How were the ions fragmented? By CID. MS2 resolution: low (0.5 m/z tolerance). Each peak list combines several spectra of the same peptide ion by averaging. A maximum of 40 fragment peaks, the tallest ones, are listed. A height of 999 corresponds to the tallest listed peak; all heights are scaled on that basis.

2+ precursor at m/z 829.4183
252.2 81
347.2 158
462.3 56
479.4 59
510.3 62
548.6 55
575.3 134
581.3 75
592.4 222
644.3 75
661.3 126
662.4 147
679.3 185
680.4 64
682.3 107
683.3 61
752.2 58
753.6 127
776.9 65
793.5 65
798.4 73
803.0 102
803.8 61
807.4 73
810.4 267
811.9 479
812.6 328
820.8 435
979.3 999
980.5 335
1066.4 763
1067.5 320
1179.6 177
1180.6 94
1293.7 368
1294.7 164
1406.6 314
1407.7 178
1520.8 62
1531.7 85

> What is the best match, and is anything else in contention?
- HNLNLSPEATASFTR (confident)

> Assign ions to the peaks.
979.3 is y9, 1066.4 is y10, 820.8 is prec-H2O²⁺, 1293.7 is y12, 1067.5 is y10 M+1, 1406.6 is y13, 592.4 is b5, 679.3 is b6, 1407.7 is y13 M+1, 1179.6 is y11, 1294.7 is y12 M+1, 347.2 is b3-H2O, 662.4 is b6-NH3, 575.3 is b5-NH3, 753.6 is y7, 661.3 is b6-H2O, 682.3 is y6, 1180.6 is y11 M+1, 252.2 is b2, 581.3 is y5, 680.4 is b6 M+1, 1520.8 is y14, 510.3 is y4, 683.3 is y6 M+1, 479.4 is b4, 462.3 is b4-NH3

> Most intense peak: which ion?
That's y9 at m/z 979.3, in other words the last 9 residues (PEATASFTR), charge 1+.

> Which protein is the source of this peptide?
Probable proteasome subunit beta type-4 (SPAC31A2.04c, Q09720), residues 71 to 85.